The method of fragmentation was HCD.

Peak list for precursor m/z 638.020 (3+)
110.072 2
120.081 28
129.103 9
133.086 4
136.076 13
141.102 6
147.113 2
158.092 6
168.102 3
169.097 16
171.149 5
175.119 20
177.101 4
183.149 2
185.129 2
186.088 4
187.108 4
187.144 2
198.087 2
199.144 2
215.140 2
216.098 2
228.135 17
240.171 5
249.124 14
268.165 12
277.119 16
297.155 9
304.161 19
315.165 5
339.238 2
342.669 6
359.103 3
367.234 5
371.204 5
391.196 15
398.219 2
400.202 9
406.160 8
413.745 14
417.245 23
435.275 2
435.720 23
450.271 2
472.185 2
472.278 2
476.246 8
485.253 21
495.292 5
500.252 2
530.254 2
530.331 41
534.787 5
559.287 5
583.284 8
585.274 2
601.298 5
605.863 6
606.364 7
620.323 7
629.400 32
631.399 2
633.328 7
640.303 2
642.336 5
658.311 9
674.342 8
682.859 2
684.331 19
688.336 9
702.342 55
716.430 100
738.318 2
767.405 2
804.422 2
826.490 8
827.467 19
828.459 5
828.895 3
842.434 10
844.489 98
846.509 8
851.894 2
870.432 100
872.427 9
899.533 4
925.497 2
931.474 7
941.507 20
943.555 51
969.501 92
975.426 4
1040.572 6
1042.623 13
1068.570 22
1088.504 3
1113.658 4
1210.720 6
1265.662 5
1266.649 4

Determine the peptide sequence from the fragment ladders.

From precursor m/z 638.020 and charge 3+, the neutral mass comes to 1911.038 Da.

We read the y series from the C-terminus, starting from water plus a proton (19.018):
y1 175.119: +156.101 = R
y2 304.161: +129.042 = E
y3 417.245: +113.084 = L/I
y4 530.331: +113.086 = L/I
y5 629.400: +99.069 = V
y6 716.430: +87.030 = S
y7 844.489: +128.059 = Q
y8 943.555: +99.066 = V
y9 1042.623: +99.068 = V
y10 1113.658: +71.035 = A
y11 1210.720: +97.062 = P
MH+ - last y ion: 701.33 = a gap that this step does not resolve

b ladder as read from the N-terminus, with a proton (1.007) as the base:
b(n) 371.204: +370.197 = a gap that this step does not resolve
b(n) 500.252: +129.048 = E
b(n) 601.298: +101.046 = T
b(n) 702.342: +101.044 = T
b(n) 870.432: +168.090 = perhaps A + P (order unknown)
b(n) 969.501: +99.069 = V
b(n) 1068.570: +99.069 = V

These steps get as far as <370.197>ETTPAVVQSVLLER, leaving the gaps open. Leu and Ile weigh the same, so both are written L.

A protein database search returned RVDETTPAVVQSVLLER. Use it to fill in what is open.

370.197: RVD, 370.196 by calculation
Total: 1911.043 Da calculated, 1911.038 Da from the precursor.

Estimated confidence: very strong
Fragment assignments: 716.430 = y6, 870.432 = b8, 844.489 = y7, 969.501 = b9, 702.342 = b6, 943.555 = y8, 530.331 = y4, 629.400 = y5, 120.081 = b2-NH3 2+, 435.720 = b8 2+, 417.245 = y3, 1068.570 = b10, 485.253 = b9 2+, 175.119 = y1, 941.507 = a9, 684.331 = b6-H2O, 827.467 = y7-NH3, 304.161 = y2, 228.135 = int(VQ), 169.097 = int(PA), 391.196 = b7-H2O 2+, 413.745 = y7-H2O 2+, 1042.623 = y9, 268.165 = int(PAV), 842.434 = a8, 297.155 = int(VQS-H2O), 400.202 = b7 2+, 476.246 = b9-H2O 2+, 583.284 = b5-H2O, 633.328 = b12-H2O 2+, 606.364 = y11 2+ M+1, 342.669 = b6-H2O 2+, 605.863 = y11 2+, 141.102 = int(PA-CO), 1040.572 = a10, 1210.720 = y11, 158.092 = y1-NH3, 371.204 = b3, 601.298 = b5, 642.336 = b12 2+, 315.165 = int(VQS), 171.149 = int(VV-CO), 367.234 = int(PAVV), 534.787 = b10 2+, 495.292 = int(PAVVQ), 1113.658 = y10, 187.108 = int(SV), 177.101 = b3-H2O 2+, 682.859 = b13-H2O 2+, 198.087 = int(QS-H2O), 199.144 = int(VV), 500.252 = b4, 216.098 = int(QS), 472.278 = y8 2+